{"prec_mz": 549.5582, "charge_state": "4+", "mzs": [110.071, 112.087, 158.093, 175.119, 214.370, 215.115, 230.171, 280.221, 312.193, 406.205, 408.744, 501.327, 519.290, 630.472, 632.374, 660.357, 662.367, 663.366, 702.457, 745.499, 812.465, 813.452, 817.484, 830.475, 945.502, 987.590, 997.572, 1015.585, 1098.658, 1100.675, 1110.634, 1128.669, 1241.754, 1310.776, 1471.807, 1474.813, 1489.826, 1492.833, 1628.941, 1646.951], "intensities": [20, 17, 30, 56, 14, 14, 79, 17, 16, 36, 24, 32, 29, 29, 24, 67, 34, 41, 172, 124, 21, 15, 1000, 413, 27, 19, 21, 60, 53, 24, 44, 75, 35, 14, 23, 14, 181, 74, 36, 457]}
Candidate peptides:
1. [TMT6plex]-VDGHK[TMT6plex]DIQMPDGIRR (confidence 60%)
2. anything else (confidence 40%)
Neutral mass: 2194.204 Da
Identified fragments:
* 230.17 = whole tag
* 175.12 = y1
* 1110.63 = b6
* 501.33 = y4
* 158.09 = y1-NH3
* 110.07 = immonium H
* 112.09 = immonium R-NH3

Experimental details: The sample analysed here came from Homo sapiens. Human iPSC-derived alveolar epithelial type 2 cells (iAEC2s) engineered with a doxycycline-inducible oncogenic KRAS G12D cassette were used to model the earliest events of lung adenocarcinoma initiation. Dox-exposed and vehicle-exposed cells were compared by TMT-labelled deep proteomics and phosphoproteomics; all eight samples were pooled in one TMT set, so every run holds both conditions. Sample details: strain: iPSC line with NKX2-1 GFP and SFTPC tdTomato reporters; material: iPSC-derived alveolar epithelial type 2 cells; genotype: doxycycline-inducible KRAS G12D in AAVS1; extract: whole proteome; tmt mix: doxycycline vs vehicle. Digestion was done with trypsin. Measured on Q Exactive HF-X. Peaks come from MaxQuant's processed lists, in which most multiply charged fragments are given as 1+.